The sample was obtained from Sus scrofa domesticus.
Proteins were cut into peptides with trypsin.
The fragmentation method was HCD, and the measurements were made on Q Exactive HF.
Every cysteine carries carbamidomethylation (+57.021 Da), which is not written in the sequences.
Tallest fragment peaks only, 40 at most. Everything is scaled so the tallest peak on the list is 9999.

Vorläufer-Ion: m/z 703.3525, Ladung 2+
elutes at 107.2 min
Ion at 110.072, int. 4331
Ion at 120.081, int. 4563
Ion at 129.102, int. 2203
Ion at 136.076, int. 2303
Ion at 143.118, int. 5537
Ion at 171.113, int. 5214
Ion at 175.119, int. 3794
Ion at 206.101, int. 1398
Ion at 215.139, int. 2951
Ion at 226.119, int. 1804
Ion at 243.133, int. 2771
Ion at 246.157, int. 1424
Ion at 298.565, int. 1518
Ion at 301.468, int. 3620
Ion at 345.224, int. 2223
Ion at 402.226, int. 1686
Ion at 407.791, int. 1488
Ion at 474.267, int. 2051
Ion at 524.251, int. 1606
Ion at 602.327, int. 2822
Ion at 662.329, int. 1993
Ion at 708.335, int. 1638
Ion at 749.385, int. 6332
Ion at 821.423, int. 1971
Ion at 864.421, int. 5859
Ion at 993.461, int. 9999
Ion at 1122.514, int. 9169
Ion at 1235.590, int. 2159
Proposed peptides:
1) GLLEEDFQEVAR (almost certain)
Mods: none
Chemical formula: C61H96N16O22
Monoisotopic mass: 1404.6885 Da
Error: +1.4 ppm
Matched intensity: 64%
Bonds covered: 9 of 11
Measured neutral mass: 1404.690 Da
Residues whose order the peaks leave open: G1-L2, D6-F7
Fragment assignments:
993.461 → y8
1122.514 → y9
864.421 → y7
143.118 → a2
171.113 → b2
120.081 → imm F
175.119 → y1
215.139 → int. LE-CO
602.327 → y5
243.133 → int. LE
345.224 → y3
1235.590 → y10
474.267 → y4
246.157 → y2